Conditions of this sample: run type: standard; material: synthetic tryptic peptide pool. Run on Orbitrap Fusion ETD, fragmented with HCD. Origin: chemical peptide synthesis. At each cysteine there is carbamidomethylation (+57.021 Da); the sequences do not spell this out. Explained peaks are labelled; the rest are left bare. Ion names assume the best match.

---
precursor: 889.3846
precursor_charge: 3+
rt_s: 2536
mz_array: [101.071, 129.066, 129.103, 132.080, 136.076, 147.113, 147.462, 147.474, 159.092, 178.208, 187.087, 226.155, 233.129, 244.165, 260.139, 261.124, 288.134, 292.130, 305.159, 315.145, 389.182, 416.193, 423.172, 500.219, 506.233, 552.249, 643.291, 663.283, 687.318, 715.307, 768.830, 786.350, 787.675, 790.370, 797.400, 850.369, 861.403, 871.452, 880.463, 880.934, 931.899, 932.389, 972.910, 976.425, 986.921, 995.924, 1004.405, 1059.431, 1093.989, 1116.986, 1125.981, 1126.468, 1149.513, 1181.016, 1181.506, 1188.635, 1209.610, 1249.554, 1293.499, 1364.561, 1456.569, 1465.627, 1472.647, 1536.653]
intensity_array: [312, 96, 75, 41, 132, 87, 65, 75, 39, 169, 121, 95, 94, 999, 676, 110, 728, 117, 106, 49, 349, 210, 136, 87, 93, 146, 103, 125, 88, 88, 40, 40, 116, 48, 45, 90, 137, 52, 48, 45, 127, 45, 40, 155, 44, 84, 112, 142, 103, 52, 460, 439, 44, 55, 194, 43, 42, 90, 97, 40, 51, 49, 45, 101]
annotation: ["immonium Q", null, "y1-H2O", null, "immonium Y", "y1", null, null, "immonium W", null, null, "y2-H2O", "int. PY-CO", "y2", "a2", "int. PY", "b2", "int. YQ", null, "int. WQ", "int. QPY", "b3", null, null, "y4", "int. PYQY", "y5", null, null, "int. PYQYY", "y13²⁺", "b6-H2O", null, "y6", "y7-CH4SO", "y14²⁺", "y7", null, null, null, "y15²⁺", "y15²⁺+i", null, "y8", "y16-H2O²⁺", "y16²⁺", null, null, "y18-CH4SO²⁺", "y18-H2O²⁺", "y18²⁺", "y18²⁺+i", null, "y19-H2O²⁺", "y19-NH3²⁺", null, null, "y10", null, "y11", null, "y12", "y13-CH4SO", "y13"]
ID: TWQPYQYYATDCLDAFHM[Oxidation]DPK
Confidence in the match: very strong
Runners-up: none in contention
PTMs: oxidation on M18; Molecular formula: C121H164N28O37S2; Calculated monoisotopic mass: 2665.1254 Da; Mass error: +2.5 ppm; Intensity explained: 78%; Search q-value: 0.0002; Neutral mass: 2665.132 Da